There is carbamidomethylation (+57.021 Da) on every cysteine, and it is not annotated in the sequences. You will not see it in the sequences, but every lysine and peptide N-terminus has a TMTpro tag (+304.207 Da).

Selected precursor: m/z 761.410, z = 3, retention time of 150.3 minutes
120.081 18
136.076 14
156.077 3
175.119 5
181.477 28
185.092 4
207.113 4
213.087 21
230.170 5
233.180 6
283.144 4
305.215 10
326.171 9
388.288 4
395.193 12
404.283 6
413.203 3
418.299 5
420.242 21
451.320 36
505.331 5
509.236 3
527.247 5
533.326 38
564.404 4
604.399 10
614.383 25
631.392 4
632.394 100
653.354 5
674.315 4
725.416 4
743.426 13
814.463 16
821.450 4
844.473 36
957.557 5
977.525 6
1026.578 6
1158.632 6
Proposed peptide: DLVPDLSNFYAQ(+0.98)YK
Chance of being right: 0.99
Also possible: none found
PTMs: deamidation on Q12 | Molecular formula: C94[13C]14H162N18[15N]4O31 | Monoisotopic mass: 2281.2127 Da | Intensity explained: 80% | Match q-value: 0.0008
Explained peaks: 120.08: Imm-F | 136.08: Imm-Y | 185.09: int. PD-CO | 213.09: int. PD | 305.22: whole tag | 326.17: int. PDL | 413.20: int. PDLS | 420.24: b1 | 451.32: y1 | 505.33: a2 | 527.25: int. PDLSN | 533.33: b2 | 604.40: a3 | 614.38: y2 | 632.39: b3 | 674.32: int. PDLSNF | 725.42: y3-H2O | 743.43: y3 | 814.46: y4 | 844.47: b5 | 957.56: b6 | 977.53: y5 | 1026.58: b7-H2O | 1158.63: b8

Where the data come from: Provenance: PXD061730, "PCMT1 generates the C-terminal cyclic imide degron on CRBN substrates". The study covers Homo sapiens and Mus musculus. Experimental condition: run type: fraction series; material: hippocampus; tmt channels: wild type and Crbn knockout mice (4 each); fraction: 14. Proteins were digested with trypsin. Instrument: Orbitrap Eclipse, HCD.